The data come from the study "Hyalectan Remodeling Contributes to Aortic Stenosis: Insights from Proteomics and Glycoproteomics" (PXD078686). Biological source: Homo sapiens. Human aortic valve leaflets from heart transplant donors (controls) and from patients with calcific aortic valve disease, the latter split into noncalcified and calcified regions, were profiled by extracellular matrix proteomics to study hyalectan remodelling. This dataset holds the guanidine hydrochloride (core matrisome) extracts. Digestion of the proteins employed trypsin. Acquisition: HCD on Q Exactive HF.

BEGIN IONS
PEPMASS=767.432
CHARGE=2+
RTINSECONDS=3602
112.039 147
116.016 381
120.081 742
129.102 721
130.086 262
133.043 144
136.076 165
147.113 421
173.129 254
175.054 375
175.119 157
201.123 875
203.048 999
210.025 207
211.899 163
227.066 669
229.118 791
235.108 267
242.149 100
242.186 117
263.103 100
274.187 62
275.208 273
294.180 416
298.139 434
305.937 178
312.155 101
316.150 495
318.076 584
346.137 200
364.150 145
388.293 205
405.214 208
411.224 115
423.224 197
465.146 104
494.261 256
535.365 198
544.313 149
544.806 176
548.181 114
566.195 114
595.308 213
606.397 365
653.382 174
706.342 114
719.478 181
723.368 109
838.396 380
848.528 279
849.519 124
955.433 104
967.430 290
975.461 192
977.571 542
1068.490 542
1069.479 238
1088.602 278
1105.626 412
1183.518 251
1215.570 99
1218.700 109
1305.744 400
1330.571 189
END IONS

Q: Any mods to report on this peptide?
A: Nope.

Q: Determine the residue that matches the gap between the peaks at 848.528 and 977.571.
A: Measured gap 129.043 versus residue mass 129.043: a match to glutamate (E).

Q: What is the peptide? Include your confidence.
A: VESLQEEIAFLKK
Chance of being right: 0.99

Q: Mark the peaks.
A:
- 120.081: imm F
- 129.102: y1-H2O
- 130.086: y1-NH3
- 147.113: y1
- 201.123: a2
- 229.118: b2
- 242.149: internal LQ
- 242.186: internal LK
- 275.208: y2
- 298.139: b3-H2O
- 316.150: b3
- 388.293: y3
- 411.224: b4-H2O
- 535.365: y4
- 544.313: y9-H2O(2+)
- 544.806: y9-NH3(2+)
- 606.397: y5
- 653.382: y11(2+)
- 719.478: y6
- 848.528: y7
- 977.571: y8
- 1088.602: y9-NH3
- 1105.626: y9
- 1218.700: y10
- 1305.744: y11

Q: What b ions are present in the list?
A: b2 and b3.

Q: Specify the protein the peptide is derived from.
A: Vimentin (VIM, P08670), residues 224 to 236.

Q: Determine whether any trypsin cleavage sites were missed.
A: Count: 1. Location: after K12.

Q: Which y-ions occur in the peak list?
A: y1, y2, y3, y4, y5, y6, y7, y8, y9, y10 and y11.